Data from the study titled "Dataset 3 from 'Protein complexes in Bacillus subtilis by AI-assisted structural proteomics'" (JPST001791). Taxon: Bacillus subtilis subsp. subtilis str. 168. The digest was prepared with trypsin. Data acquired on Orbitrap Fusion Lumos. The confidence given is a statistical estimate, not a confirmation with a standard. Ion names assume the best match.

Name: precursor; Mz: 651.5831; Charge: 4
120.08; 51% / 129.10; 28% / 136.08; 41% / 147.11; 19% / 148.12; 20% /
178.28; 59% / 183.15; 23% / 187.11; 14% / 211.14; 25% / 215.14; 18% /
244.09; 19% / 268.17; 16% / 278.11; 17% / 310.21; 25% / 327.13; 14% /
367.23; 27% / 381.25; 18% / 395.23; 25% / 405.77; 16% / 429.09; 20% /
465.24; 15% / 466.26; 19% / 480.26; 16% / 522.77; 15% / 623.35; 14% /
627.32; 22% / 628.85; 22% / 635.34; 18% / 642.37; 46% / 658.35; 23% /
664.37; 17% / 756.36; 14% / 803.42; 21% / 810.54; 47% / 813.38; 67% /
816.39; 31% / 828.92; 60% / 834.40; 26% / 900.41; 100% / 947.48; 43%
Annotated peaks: 147.11 (y1), 627.32 (y5), 756.36 (y6), 813.38 (y7), 900.41 (y8), 828.92 (y15++), 834.40 (b7), 947.48 (b8), 522.77 (b9++), 628.85 (b11++), 664.37 (b12++), 129.10 (y1-H2O), 816.39 (b7-H2O), 465.24 (b8-H2O++), 187.11 (a2), 183.15 (int(LP-CO)), 211.14 (int(LP)), 215.14 (int(TL)), 244.09 (int(NE)), 278.11 (int(YN)), 310.21 (int(PLV)), 381.25 (int(PLVA)), 658.35 (int(PLVAYN)), 120.08 (imm. F), 136.08 (imm. Y)
Sequences that fit:
#1 DVKNEFTLPLVAYNVSGEYSMVK (90%)
Formula: C118H183N27O37S
Error: +1.7 ppm
Share of listed intensity explained: 67%
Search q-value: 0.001
Species: Bacillus subtilis